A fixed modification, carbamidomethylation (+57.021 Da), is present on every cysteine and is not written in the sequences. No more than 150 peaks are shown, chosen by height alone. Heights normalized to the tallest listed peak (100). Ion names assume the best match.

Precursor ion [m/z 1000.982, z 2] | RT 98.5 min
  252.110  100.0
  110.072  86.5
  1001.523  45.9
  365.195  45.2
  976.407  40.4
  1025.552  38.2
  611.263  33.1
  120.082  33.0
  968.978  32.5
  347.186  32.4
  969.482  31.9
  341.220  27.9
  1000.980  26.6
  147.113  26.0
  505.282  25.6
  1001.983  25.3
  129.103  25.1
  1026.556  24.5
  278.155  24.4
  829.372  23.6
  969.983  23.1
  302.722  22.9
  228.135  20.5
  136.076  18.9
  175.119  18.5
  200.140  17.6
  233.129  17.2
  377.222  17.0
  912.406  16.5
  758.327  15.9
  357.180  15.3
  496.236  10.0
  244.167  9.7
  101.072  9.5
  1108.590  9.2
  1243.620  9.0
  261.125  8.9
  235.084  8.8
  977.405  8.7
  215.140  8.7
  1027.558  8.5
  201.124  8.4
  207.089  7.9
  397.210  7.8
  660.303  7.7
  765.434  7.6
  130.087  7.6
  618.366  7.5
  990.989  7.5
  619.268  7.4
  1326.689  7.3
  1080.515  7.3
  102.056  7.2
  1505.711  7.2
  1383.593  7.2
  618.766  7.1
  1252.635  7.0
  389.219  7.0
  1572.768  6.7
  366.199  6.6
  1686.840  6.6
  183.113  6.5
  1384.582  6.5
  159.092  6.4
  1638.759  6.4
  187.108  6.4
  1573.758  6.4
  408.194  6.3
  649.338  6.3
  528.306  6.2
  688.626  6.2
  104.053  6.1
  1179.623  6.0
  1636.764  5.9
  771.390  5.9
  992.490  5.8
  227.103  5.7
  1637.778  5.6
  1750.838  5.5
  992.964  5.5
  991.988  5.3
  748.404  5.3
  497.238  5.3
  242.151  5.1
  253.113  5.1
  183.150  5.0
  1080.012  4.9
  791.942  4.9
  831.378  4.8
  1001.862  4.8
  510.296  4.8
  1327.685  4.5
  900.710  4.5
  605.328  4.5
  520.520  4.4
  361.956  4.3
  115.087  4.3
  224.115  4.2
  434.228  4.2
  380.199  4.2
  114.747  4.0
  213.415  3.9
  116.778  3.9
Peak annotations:
- 101.072: imm(Q)
- 104.053: imm(M)
- 110.072: imm(H)
- 120.082: imm(F)
- 129.103: y1-H2O
- 130.087: y1-NH3
- 136.076: imm(Y)
- 147.113: y1
- 200.140: int(NI-CO)
- 224.115: a2
- 228.135: int(NI)
- 235.084: b2-NH3
- 242.151: int(IQ)
- 252.110: b2
- 253.113: b2 iso1
- 261.125: y2-NH3
- 278.155: y2
- 341.220: int(IQV)
- 347.186: b3-H2O
- 365.195: b3
- 366.199: b3 iso1
- 377.222: y3
- 389.219: int(FIQ)
- 408.194: int(PYF)
- 496.236: b4
- 497.238: b4 iso1
- 505.282: y4
- 611.263: b5
- 618.366: y5
- 618.766: b10²⁺
- 619.268: b10²⁺ iso1
- 649.338: int(PYFIQ)
- 748.404: y6-NH3
- 758.327: b6
- 765.434: y6
- 829.372: b7
- 912.406: b8-CH4SO
- 968.978: parent-CH4SO²⁺
- 969.482: parent-CH4SO²⁺ iso1
- 969.983: parent-CH4SO²⁺ iso2
- 976.407: b8
- 977.405: b8 iso1
- 1000.980: parent²⁺
- 1025.552: y8
- 1026.556: y8 iso1
- 1027.558: y8 iso2
- 1108.590: y9-CH4SO
- 1179.623: y10-CH4SO
- 1243.620: y10
- 1326.689: y11-CH4SO
- 1327.685: y11-CH4SO iso1
- 1383.593: b11
- 1505.711: y12
- 1572.768: y13-CH4SO
- 1636.764: y13
- 1637.778: y13 iso1
Putative peptide: HNIMDFAM[Oxidation]PYFIQVMK [99%]
Modified residues: oxidation on M8 | Molecular formula: C92H137N21O23S3 | Theoretical neutral mass: 1999.9358 Da | Share of listed intensity explained: 73% | Protein's organism: Homo sapiens

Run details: Sample origin: Homo sapiens. Conditions of this sample: material: saliva; clinical group: healthy; fraction: 3. Cleavage enzyme: trypsin. The spectra were recorded with HCD fragmentation.